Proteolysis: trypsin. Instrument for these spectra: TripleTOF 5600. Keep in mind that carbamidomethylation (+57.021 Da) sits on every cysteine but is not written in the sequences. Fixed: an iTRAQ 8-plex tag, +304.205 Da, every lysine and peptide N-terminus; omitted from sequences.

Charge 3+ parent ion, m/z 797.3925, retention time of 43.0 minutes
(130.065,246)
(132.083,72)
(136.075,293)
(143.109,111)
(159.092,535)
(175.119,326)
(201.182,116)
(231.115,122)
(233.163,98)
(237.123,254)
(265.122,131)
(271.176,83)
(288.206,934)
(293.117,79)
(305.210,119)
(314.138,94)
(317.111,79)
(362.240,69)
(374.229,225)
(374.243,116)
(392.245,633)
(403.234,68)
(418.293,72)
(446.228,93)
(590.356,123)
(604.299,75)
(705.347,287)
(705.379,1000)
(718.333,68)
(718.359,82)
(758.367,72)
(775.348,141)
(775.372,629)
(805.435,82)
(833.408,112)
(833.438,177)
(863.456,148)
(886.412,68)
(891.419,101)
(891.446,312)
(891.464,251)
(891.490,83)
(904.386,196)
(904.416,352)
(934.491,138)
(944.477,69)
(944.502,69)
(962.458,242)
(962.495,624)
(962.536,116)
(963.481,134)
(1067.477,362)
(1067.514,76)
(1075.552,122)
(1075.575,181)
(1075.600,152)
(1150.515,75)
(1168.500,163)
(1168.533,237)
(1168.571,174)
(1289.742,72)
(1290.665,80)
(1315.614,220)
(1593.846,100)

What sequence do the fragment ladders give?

The precursor ion at m/z 797.3925 carries charge 3+, so its neutral mass is 2389.156 Da.

y ions read from the C-terminal end; the starting point is water plus a proton (19.018):
y1 175.119: +156.101 = R
y2 288.206: +113.087 = L/I
y3 403.234: +115.028 = D
y5 604.299: +201.065 = a gap (could be N + S, in either order)
y6 718.359: +114.060 = N
y7 775.372: +57.013 = G
y8 904.416: +129.044 = E
y9 1067.477: +163.061 = Y
y10 1168.533: +101.056 = T
y11 1315.614: +147.081 = F
Remaining mass between the last y ion and MH+: 1074.55 = a gap that this step does not resolve

b ions, from the N-terminus, starting at a proton (1.007):
b1 392.245: +391.238 = S with the terminal +304.21
b3 590.356: +198.111 = a gap (could be P + T, in either order)
b4 705.379: +115.023 = D
b5 891.446: +186.067 = W
b6 962.495: +71.049 = A
b7 1075.575: +113.080 = L/I

Together the steps give S<198.111>DWALFTYEGN<201.065>DLR, with each open stretch written as its mass. Mass does not tell L from I, so L stands for either.

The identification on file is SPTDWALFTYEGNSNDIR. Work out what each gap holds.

198.111 = PT (calculated 198.100)
201.065 = SN (calculated 201.075)
Peptide mass: 2389.149 Da (calculated).

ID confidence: very strong, 99%
Ion assignments: 136.08 imm(Y), 159.09 imm(W), 175.12 y1+, 237.12 internal TY-CO, 265.12 internal TY, 271.18 y2-NH3+, 288.21 y2+, 293.12 internal YE, 314.14 internal PTD, 317.11 internal SND, 392.25 b1+, 403.23 y3+, 590.36 b3+, 604.30 y5+, 705.38 b4+, 718.36 y6+, 775.37 y7+, 863.46 a5+, 886.41 y8-H2O+, 891.45 b5+, 904.42 y8+, 944.48 b6-H2O+, 962.50 b6+, 1067.48 y9+, 1075.58 b7+, 1150.52 y10-H2O+, 1168.53 y10+, 1315.61 y11+